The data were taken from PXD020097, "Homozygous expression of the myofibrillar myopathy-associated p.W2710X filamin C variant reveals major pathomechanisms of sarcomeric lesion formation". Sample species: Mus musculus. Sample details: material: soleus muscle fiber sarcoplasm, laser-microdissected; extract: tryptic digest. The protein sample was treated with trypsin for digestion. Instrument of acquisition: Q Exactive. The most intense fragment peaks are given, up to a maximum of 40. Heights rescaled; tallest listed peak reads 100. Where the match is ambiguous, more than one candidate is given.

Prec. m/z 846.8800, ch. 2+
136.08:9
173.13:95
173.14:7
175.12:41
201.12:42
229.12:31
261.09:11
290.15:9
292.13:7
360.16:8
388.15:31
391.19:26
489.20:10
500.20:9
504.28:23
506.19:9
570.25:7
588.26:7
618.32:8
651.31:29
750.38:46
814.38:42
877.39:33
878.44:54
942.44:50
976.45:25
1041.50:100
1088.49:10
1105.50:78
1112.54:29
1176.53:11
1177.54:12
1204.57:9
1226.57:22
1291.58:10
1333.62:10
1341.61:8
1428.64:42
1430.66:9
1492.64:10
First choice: SISDNAYQYM(ox)LTDR (confidence 99%)
Modifications: oxidation on M10
Error: -0.4 ppm
Intensity explained: 82%
Cleavages seen: 10 of 13
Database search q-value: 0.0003
Annotated peaks: {"Y immonium": 136.08, "a2": 173.13, "y1": 175.12, "b2": 201.12, "y2": 290.15, "int. YQ": 292.13, "int. SDNA": 388.15, "y3": 391.19, "b5-NH3": 500.20, "y4": 504.28, "b6-H2O": 570.25, "b6": 588.26, "y5": 651.31, "y6-CH4SO": 750.38, "y6": 814.38, "y7-CH4SO": 878.44, "y7": 942.44, "y8-CH4SO": 1041.50, "y8": 1105.50, "y9-CH4SO": 1112.54, "y9": 1176.53, "y9 iso1": 1177.54, "y10-CH4SO": 1226.57, "y11-CH4SO": 1341.61, "y12-CH4SO": 1428.64, "y12": 1492.64}